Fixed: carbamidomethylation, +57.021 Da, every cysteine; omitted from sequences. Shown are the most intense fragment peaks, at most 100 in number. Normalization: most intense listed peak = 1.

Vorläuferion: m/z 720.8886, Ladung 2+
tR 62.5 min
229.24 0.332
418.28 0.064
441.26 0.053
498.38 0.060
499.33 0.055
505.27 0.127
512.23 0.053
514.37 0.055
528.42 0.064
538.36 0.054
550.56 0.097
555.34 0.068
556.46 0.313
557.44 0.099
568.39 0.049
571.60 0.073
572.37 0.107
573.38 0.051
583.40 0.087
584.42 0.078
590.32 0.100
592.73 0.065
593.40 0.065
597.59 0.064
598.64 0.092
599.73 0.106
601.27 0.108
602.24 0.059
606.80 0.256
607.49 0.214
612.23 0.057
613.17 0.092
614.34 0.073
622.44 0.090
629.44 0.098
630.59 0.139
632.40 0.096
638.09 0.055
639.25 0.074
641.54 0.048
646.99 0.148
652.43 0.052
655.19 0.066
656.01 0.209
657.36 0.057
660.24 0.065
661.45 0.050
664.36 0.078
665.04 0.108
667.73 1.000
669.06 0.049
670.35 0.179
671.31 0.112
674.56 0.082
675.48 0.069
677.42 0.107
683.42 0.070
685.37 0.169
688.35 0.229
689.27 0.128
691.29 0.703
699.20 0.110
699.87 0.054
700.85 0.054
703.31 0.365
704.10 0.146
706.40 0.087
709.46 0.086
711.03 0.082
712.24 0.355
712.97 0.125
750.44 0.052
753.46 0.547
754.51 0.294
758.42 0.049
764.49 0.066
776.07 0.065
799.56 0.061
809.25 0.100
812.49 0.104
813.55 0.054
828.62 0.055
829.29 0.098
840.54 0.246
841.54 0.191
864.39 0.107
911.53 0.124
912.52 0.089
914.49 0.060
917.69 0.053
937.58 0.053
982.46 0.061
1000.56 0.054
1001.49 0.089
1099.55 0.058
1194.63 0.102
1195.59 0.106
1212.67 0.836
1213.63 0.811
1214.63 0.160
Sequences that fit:
1) EISEAASPGTRIPL | 99%
Mods: none
Monoisotopic mass: 1439.7620 Da
Bonds covered: 7 of 13
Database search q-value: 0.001
Source protein: Protocadherin-19 (PCDH19, Q8TAB3)
Location: 137-150
Measured neutral mass: 1439.763 Da
Identified fragments: y2 (229.24) | y4 (498.38) | y7 (753.46) | y8 (840.54) | y9 (911.53) | y11++ (556.46) | b6 (601.27) | b7 (688.35) | b11 (1099.55) | b12 (1212.67) | b4-H2O (441.26) | b5-H2O (512.23) | b6-H2O (583.40) | b7-H2O (670.35) | b12-H2O (1194.63) | b12-NH3 (1195.59) | prec-H2O++ (712.24) | b7 iso1 (689.27) | y7 iso1 (754.51) | y9 iso1 (912.52)

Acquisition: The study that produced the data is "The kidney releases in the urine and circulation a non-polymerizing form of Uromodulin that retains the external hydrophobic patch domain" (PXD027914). The specimen is from Homo sapiens. Experimental condition: method: Orbitrap Fusion Lumos, chymotrypsin digest, CID. The digesting enzyme was chymotrypsin. Fragmentation method: CID. Fragment tolerance: 0.5 m/z.